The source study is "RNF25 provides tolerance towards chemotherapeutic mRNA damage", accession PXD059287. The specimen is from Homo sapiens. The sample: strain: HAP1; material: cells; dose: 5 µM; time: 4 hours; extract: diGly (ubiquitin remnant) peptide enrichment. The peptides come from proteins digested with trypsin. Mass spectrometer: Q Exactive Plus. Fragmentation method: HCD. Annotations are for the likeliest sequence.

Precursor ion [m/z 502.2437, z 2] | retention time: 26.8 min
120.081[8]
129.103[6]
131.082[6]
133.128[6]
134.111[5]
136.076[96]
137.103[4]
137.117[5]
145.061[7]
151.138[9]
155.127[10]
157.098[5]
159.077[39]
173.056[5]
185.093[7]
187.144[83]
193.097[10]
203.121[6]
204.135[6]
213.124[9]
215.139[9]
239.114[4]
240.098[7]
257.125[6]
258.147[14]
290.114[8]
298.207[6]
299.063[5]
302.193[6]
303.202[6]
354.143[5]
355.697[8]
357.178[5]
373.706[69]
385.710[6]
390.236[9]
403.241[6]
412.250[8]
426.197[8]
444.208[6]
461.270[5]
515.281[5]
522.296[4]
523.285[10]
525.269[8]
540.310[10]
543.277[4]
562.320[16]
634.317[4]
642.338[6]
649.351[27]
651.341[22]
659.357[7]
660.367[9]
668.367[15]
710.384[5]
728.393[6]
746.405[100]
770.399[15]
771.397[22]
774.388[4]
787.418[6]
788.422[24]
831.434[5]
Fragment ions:
- 136.076: Y immonium
- 651.341: y5-NH3
- 668.367: y5
- 523.285: y4-NH3
- 540.310: y4
- 151.138: y1
- 412.250: y3
- 120.081: F immonium
- 145.061: a2
- 133.128: y1-H2O
- 298.207: y2
- 134.111: y1-NH3
- 831.434: y6
- 173.056: b2
- 522.296: y4-H2O
Likeliest peptide: DGYQQNFK[Label:2H(4)]
Confidence in the match: fairly high, 95%
Precursor error: +2.0 ppm
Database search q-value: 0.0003
Precursor neutral mass: 1002.473 Da